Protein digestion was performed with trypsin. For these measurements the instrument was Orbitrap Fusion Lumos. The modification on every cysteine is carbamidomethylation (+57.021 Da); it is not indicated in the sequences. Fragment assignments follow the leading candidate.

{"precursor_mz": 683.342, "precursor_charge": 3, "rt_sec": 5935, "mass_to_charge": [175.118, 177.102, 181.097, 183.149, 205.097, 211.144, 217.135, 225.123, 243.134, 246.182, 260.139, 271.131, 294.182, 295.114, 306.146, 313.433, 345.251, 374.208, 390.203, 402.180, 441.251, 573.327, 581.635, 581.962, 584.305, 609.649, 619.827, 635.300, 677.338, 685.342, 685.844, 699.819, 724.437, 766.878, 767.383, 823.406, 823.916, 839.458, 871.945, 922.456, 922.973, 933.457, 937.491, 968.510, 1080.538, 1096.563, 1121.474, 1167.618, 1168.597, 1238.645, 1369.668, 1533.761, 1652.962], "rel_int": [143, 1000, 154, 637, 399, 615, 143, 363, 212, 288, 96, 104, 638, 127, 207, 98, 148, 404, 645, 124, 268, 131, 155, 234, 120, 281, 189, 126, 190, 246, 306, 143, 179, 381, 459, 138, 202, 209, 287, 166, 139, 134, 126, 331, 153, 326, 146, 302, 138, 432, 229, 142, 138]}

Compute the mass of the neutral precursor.
2047.004 Da = 3 × (m/z − 1.00728).

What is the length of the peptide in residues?
Number of residues: 18.

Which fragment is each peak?
246.182,y2
345.251,y3
724.437,y6
839.458,y7
968.510,y8
1096.563,y9
1167.618,y10
584.305,y10++
1238.645,y11
619.827,y11++
1369.668,y12
685.342,y12++
766.878,y13++
823.406,y14++
871.945,y15++
581.635,y15+++
922.456,y16++
205.097,b2
306.146,b3
1080.538,b10
177.102,a2
677.338,precursor-H2O+++
183.149,internal PL-CO
211.144,internal PL
225.123,internal LE-H2O
243.134,internal LE
295.114,internal YM
374.208,internal PLY
402.180,internal MAAQ
685.844,y12++ isotope
767.383,y13++ isotope

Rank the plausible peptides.
GFTPLYMAAQEN(+0.98)HLEVVK
Confidence: high
Other candidates: none